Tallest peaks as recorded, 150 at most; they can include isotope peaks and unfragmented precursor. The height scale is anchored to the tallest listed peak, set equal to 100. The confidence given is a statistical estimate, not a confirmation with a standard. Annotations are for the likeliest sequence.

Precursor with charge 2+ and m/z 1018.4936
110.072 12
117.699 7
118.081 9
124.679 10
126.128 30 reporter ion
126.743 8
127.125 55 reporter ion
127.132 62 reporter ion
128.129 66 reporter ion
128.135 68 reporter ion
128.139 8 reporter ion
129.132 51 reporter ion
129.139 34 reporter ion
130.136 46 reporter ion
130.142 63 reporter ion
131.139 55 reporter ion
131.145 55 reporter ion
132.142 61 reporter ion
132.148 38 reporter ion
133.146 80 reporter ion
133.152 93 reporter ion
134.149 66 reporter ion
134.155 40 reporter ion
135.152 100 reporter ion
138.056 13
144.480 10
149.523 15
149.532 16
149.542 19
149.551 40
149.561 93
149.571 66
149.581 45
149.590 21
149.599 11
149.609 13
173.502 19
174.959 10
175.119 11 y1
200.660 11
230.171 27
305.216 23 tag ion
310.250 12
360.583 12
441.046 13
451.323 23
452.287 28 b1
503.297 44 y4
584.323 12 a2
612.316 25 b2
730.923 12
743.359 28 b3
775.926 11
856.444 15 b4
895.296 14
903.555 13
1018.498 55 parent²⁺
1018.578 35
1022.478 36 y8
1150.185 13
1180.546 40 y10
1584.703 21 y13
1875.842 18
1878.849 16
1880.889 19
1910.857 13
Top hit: [TMTpro]-FC[Carbamidomethyl]MISAPFC[Carbamidomethyl]DSQLR
ID confidence: 99%
Could also be: none
Modifications: a TMTpro tag on the N-terminus, carbamidomethylation on C2 and carbamidomethylation on C9 | Molecular formula: C82[13C]7H139N21[15N]2O25S3 | Explained intensity: 67% | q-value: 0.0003 | Source protein: Condensin complex subunit 1 (Ncapd2, Q8K2Z4) | Position in protein: 1034-1047 | Species: Mus musculus

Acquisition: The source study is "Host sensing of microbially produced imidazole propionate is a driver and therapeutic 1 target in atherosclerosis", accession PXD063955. Sample: Mus musculus. The sample was digested using trypsin. Instrument = Orbitrap Fusion; fragmentation = HCD.